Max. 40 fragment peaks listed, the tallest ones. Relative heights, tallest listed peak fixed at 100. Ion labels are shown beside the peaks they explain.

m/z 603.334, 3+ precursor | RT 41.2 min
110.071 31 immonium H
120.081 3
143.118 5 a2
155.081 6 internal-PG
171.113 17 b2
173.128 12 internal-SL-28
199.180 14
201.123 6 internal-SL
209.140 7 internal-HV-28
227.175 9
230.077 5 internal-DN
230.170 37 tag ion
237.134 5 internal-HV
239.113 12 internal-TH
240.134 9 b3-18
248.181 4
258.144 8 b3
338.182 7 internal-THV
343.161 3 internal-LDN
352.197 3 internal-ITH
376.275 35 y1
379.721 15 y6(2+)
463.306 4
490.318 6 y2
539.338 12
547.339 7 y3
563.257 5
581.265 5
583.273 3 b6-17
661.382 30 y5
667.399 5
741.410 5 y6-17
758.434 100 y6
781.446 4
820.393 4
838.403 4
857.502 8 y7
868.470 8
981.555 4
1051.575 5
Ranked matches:
- IGSLDNITHVPGGGNK(tmt) (0.99)
Modified residues: a TMT 6/10/11-plex tag on K16
Chemical formula: C75[13C]4H131N22[15N]O25
Calculated monoisotopic mass: 1806.9791 Da
Intensity explained: 81%
Backbone bonds with an ion: 8 of 15
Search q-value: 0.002
From protein: Microtubule-associated protein tau (MAPT, P10636)
Position in protein: 671-686
Organism: Homo sapiens
Order not fixed by the main ion series: I1-G2, L4-H9

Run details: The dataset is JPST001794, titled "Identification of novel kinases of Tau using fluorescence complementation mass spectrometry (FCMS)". Organism of origin: Homo sapiens. Experimental condition: treatment: in vitro phosphorylation by ZAP70. Proteolytic enzyme: trypsin.